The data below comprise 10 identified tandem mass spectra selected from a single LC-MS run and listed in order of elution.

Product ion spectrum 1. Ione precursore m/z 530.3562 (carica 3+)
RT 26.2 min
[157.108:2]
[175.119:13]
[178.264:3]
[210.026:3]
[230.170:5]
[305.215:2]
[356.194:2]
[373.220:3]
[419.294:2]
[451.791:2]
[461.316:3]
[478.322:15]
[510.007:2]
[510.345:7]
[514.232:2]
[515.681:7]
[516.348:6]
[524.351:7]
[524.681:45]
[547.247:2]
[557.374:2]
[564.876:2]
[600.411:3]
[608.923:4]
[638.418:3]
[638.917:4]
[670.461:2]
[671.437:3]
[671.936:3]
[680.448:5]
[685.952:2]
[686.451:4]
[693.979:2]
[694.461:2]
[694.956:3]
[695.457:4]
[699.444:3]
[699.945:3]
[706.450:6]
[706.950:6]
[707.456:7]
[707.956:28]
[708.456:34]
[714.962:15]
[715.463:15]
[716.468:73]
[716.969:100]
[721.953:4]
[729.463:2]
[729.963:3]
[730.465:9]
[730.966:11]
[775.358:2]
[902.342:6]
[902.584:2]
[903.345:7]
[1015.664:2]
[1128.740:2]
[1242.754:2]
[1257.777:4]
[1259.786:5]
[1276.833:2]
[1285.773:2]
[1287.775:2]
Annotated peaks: y1-18 = 157.11; y1 = 175.12; whole tag = 305.22; y3-17 = 356.19; y3 = 373.22; y5^2 = 451.79; b1 = 461.32; prec-18^3 = 524.35; prec-17^3 = 524.68; b2-17 = 557.37; y7^2 = 564.88; b5-17^2 = 600.41; b5^2 = 608.92; b3-17 = 670.46; y5 = 902.58; y6 = 1015.66; y7 = 1128.74
Proposed peptides:
1. (+304.21)-RILPK(+304.21)PTR | very high
PTMs: a TMTpro tag on the N-terminus and a TMTpro tag on K5
Mass error: +2.1 ppm
Explained intensity: 18%
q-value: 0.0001

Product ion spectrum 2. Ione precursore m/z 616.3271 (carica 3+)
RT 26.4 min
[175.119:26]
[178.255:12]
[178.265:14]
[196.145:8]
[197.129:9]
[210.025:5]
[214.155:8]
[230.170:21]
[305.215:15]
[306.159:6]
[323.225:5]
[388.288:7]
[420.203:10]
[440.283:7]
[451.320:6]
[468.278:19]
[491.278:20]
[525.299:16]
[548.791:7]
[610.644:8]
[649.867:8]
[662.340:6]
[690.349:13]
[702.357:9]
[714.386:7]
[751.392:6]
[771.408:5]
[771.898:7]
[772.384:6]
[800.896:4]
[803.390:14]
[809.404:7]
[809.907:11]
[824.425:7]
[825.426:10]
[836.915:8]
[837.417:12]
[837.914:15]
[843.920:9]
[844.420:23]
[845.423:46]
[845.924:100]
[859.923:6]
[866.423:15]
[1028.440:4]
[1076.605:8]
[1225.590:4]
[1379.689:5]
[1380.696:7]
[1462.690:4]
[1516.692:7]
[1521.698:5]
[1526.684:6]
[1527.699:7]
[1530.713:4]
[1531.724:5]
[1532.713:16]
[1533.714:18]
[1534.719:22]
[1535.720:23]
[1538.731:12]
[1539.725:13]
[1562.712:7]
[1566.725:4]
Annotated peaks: y1 = 175.12; whole tag = 305.22; y2 = 306.16; y3 = 420.20; a1 = 440.28; b1 = 468.28; y5^2 = 491.28; b2 = 525.30; y6^2 = 548.79; prec-17^3 = 610.64; b6^2 = 649.87; y9^2 = 690.35; b7^2 = 714.39; b4 = 751.39; b8^2 = 771.41; b5 = 866.42; y9 = 1379.69; y9+i = 1380.70
Proposed peptides:
1. (+304.21)-YGPEDK(+304.21)ENMR | very high
PTMs: a TMTpro tag on the N-terminus and a TMTpro tag on K6
Mass error: +2.9 ppm
Explained intensity: 26%
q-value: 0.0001

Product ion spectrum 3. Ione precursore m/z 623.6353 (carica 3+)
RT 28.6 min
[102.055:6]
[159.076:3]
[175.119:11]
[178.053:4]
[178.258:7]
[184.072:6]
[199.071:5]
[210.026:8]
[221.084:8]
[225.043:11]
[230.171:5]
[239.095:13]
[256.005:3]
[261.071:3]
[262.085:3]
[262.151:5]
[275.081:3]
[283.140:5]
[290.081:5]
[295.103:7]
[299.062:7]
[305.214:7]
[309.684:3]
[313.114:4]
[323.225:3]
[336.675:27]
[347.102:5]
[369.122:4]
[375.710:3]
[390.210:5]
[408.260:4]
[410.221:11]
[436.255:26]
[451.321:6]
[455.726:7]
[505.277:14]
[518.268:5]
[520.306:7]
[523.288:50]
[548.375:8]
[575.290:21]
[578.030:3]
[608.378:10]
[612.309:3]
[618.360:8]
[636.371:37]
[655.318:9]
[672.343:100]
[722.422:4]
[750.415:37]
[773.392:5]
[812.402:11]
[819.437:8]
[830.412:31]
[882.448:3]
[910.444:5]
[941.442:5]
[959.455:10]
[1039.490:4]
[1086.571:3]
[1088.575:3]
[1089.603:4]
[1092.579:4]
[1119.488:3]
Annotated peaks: imm E = 102.06; int. GT = 159.08; y1 = 175.12; int. C(+57.02)E-28 = 262.09; y2 = 262.15; int. NC(+57.02) = 275.08; int. PGQ = 283.14; int. C(+57.02)E = 290.08; whole tag = 305.21; y6^2 = 336.68; int. C(+57.02)EG = 347.10; y3 = 390.21; a1 = 408.26; b1 = 436.26; b2-18 = 505.28; y4 = 518.27; b2 = 523.29; y5 = 575.29; a3 = 608.38; b3-18 = 618.36; b3 = 636.37; y6-17 = 655.32; y6 = 672.34; a4 = 722.42; b4 = 750.42; y7 = 773.39; y8-18 = 812.40; y8 = 830.41; a5 = 882.45; b5 = 910.44; y9-18 = 941.44; y9 = 959.46; b6 = 1039.49; y10 = 1119.49
Proposed peptides:
1. (+304.21)-MSINC(+57.02)EGTPGQQSR | very high
PTMs: a TMTpro tag on the N-terminus and carbamidomethylation on C5
Mass error: -0.0 ppm
Explained intensity: 74%
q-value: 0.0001

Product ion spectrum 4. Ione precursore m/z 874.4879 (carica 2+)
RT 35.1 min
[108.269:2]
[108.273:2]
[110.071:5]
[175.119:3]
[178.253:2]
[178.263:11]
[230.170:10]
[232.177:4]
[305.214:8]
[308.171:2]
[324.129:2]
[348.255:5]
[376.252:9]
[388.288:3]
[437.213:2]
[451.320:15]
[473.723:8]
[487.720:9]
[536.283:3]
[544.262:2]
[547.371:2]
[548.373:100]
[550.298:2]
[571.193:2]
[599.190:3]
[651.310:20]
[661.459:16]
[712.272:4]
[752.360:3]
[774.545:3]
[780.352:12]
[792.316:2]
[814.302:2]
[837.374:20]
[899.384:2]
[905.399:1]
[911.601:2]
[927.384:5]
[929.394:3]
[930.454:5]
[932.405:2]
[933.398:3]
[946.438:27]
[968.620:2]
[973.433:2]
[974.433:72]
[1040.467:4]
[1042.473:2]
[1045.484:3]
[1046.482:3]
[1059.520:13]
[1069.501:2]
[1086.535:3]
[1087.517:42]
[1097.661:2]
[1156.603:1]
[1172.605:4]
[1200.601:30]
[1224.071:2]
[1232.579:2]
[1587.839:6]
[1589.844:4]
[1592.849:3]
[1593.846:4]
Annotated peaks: imm H = 110.07; whole tag = 305.21; int. GHI = 308.17; int. EGH = 324.13; a1 = 348.26; b1 = 376.25; int. EGHI = 437.21; y1 = 451.32; b6^2 = 487.72; b2 = 536.28; b7^2 = 544.26; y2 = 548.37; b3 = 651.31; y3 = 661.46; a4 = 752.36; y4 = 774.55; b4 = 780.35; b5 = 837.37; y5 = 911.60; a6 = 946.44; y6 = 968.62; b6 = 974.43; a7 = 1059.52; b7-18 = 1069.50; b7 = 1087.52; y7 = 1097.66; a8 = 1172.61; b8 = 1200.60
Proposed peptides:
1. (+304.21)-AC(+57.02)DEGHIIPK(+304.21) | very high
PTMs: a TMTpro tag on the N-terminus, carbamidomethylation on C2 and a TMTpro tag on K10
Mass error: +1.6 ppm
Explained intensity: 78%
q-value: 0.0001

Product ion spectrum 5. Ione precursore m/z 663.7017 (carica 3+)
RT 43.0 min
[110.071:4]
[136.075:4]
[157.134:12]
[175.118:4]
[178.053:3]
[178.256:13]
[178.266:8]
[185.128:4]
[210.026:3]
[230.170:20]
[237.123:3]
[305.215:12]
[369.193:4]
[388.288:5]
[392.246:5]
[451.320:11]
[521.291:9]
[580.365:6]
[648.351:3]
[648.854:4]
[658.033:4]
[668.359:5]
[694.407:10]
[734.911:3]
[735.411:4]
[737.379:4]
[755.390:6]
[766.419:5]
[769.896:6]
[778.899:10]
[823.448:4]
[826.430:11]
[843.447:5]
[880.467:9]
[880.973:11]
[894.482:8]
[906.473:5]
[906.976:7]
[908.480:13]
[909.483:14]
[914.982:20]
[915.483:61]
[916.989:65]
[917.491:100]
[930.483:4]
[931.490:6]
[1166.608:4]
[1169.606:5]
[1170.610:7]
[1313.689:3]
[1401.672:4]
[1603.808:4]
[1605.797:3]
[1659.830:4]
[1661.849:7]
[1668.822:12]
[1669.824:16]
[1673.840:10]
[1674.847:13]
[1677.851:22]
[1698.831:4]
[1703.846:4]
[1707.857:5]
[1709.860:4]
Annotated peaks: whole tag = 305.22; b1 = 392.25; y1 = 451.32; b2 = 521.29; y2 = 580.37; b9^2 = 648.35; b9^2+i = 648.85; prec-17^3 = 658.03; b3 = 668.36; y3 = 694.41; y10^2 = 734.91; y10^2+i = 735.41; b4-18 = 737.38; b4 = 755.39; b11^2 = 769.90; y4 = 823.45; b5 = 826.43; y5 = 894.48
Proposed peptides:
1. (+304.21)-SEFSALRAENEK(+304.21) | high
PTMs: a TMTpro tag on the N-terminus and a TMTpro tag on K12
Mass error: +0.4 ppm
Explained intensity: 17%
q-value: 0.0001

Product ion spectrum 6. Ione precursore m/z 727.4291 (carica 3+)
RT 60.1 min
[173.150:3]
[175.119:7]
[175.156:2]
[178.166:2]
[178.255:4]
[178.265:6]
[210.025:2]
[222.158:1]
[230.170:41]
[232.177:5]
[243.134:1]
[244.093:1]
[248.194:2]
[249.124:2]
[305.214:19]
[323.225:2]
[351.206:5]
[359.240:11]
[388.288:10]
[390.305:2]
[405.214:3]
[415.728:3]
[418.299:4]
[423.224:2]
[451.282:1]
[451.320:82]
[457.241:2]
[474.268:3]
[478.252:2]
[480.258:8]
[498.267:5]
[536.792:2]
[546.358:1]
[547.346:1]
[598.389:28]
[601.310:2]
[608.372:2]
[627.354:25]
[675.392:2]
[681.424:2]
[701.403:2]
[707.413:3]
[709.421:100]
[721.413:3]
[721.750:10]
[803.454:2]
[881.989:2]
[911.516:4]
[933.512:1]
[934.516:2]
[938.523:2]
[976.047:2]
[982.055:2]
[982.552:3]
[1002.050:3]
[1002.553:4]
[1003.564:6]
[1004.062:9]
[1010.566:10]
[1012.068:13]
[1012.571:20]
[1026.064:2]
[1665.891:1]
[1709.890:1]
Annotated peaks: y1 = 175.12; whole tag = 305.21; y6^2 = 351.21; y3 = 359.24; a1 = 390.31; y7^2 = 415.73; b1 = 418.30; y4-17 = 457.24; y4 = 474.27; y9^2 = 536.79; y10^2 = 601.31; y6 = 701.40; prec-18^3 = 721.41; prec-17^3 = 721.75; y12^2 = 881.99; b10^2 = 911.52
Proposed peptides:
1. (+304.21)-LK(+304.21)EELEEARDIAR | high
PTMs: a TMTpro tag on the N-terminus and a TMTpro tag on K2
Mass error: +9.0 ppm
Explained intensity: 16%
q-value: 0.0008

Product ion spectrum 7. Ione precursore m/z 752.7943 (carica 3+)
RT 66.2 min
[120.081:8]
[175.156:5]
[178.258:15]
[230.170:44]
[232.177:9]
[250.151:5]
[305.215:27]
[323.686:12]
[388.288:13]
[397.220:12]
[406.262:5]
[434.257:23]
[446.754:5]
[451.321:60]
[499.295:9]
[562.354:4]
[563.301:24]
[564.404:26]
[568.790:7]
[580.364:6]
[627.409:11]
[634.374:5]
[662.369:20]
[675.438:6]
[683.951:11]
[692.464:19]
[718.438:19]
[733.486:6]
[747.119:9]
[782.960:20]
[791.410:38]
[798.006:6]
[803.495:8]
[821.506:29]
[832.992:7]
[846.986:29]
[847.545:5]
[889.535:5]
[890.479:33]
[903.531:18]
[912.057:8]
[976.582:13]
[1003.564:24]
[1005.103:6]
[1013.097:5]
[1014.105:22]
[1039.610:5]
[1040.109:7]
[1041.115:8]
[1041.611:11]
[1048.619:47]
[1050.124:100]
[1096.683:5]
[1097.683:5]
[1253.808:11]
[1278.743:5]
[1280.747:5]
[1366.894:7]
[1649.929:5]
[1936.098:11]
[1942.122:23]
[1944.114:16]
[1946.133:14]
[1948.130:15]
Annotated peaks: whole tag = 305.22; a1 = 406.26; b1 = 434.26; y1 = 451.32; int. K(+304.21)E = 562.35; b2 = 563.30; y2 = 564.40; y5^2 = 627.41; a3 = 634.37; b3 = 662.37; y3-17 = 675.44; y6^2 = 683.95; y3 = 692.46; b7^2 = 718.44; y7^2 = 733.49; prec-17^3 = 747.12; b8^2 = 782.96; b4 = 791.41; y8^2 = 798.01; y4-18 = 803.50; y4 = 821.51; b9^2 = 846.99; y9^2 = 847.55; b5 = 890.48; b10^2 = 903.53; y10^2 = 912.06; b6 = 1003.56; y5 = 1253.81; y6 = 1366.89
Proposed peptides:
1. (+304.21)-EEVEVLK(+304.21)EQIK(+304.21) | very high
PTMs: a TMTpro tag on the N-terminus, a TMTpro tag on K7 and a TMTpro tag on K11
Mass error: +2.3 ppm
Explained intensity: 51%
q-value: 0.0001

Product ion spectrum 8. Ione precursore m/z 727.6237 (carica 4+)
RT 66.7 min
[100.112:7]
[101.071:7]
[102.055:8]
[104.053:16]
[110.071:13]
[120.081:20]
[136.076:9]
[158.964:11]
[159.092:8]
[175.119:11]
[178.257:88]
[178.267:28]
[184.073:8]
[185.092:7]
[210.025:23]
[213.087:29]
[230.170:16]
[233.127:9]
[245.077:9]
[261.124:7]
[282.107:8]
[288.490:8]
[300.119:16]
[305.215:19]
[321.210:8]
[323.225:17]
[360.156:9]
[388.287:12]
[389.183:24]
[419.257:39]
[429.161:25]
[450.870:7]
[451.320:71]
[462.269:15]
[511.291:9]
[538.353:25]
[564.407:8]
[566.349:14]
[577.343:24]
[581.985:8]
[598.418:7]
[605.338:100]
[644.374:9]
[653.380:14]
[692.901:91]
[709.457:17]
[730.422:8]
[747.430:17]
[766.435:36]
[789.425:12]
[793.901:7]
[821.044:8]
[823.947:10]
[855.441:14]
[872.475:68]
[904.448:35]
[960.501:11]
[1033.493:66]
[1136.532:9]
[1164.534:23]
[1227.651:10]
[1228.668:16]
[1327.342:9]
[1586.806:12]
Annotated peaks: imm E = 102.06; imm M = 104.05; imm F = 120.08; imm W = 159.09; int. PS = 185.09; int. PD = 213.09; int. DE = 245.08; int. PSD-18 = 282.11; int. PSD = 300.12; whole tag = 305.22; int. PDF = 360.16; b1 = 419.26; int. PSDE = 429.16; y1 = 451.32; y7^3 = 462.27; y8^3 = 511.29; y2 = 538.35; a2 = 577.34; y10^3 = 581.99; b2 = 605.34; y6^2 = 644.37; y3 = 653.38; y7^2 = 692.90; y8^2 = 766.44; b4 = 789.43; y9^2 = 823.95; y5 = 855.44; y10^2 = 872.48; b5 = 904.45; b6 = 1033.49; a7 = 1136.53; b7 = 1164.53
Proposed peptides:
1. (+304.21)-NWPSDEMPDFPK(+304.21)SDDSK(+304.21) | very high
PTMs: a TMTpro tag on the N-terminus, a TMTpro tag on K12 and a TMTpro tag on K17
Mass error: +2.7 ppm
Explained intensity: 65%
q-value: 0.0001

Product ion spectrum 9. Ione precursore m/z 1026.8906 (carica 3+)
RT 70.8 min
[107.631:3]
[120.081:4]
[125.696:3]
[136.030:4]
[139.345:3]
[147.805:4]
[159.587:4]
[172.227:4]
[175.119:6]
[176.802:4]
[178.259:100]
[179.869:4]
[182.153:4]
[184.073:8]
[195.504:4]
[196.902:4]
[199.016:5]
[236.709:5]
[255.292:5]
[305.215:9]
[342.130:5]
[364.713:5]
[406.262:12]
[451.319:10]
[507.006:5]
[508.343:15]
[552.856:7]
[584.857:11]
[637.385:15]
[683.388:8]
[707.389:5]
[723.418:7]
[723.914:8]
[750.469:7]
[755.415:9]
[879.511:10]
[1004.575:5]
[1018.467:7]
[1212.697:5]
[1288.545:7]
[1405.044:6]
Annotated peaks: whole tag = 305.22; int. PED = 342.13; y1 = 451.32; y2 = 508.34; b5^2 = 584.86; y3 = 637.39; y4 = 750.47; b8^2 = 755.42; y5 = 879.51
Proposed peptides:
1. (+304.21)-VK(+304.21)NAM(+15.99)PEDIDEYAVEIEGK(+304.21) | high
PTMs: a TMTpro tag on the N-terminus, a TMTpro tag on K2, oxidation on M5 and a TMTpro tag on K19
Mass error: +2.8 ppm
Explained intensity: 25%
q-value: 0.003

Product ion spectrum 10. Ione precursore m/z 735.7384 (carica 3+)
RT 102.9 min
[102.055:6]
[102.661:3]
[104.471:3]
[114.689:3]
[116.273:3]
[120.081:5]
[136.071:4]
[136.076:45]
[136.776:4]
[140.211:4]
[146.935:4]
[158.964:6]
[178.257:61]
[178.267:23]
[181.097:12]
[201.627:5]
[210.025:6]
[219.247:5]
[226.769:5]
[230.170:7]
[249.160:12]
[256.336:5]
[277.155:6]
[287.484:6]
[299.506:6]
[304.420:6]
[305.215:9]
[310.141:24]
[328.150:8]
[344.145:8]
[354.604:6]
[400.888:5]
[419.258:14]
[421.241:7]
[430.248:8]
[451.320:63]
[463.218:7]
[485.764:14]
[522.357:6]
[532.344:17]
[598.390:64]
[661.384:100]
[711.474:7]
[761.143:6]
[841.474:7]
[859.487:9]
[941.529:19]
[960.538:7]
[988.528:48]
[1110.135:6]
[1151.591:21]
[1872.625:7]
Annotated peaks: imm E = 102.06; imm F = 120.08; imm Y = 136.08; int. YI-28 = 249.16; int. YI = 277.16; whole tag = 305.22; int. EPT-18 = 310.14; int. EPT = 328.15; int. IDD = 344.15; b1 = 419.26; y1 = 451.32; b2 = 532.34; y2 = 598.39; b3 = 661.38; y3 = 711.47; b5-18 = 841.47; b5 = 859.49; y5 = 941.53; a6 = 960.54; b6 = 988.53; b7 = 1151.59
Proposed peptides:
1. (+304.21)-NIEPTEYIDDLFK(+304.21) | very high
PTMs: a TMTpro tag on the N-terminus and a TMTpro tag on K13
Mass error: +3.3 ppm
Explained intensity: 66%
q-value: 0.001

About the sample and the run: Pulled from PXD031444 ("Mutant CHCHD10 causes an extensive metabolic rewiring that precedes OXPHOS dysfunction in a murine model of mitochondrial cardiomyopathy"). The sample was obtained from Mus musculus. Experimental condition: material: heart. Enzyme: trypsin. Run on Orbitrap Fusion Lumos, fragmented with HCD.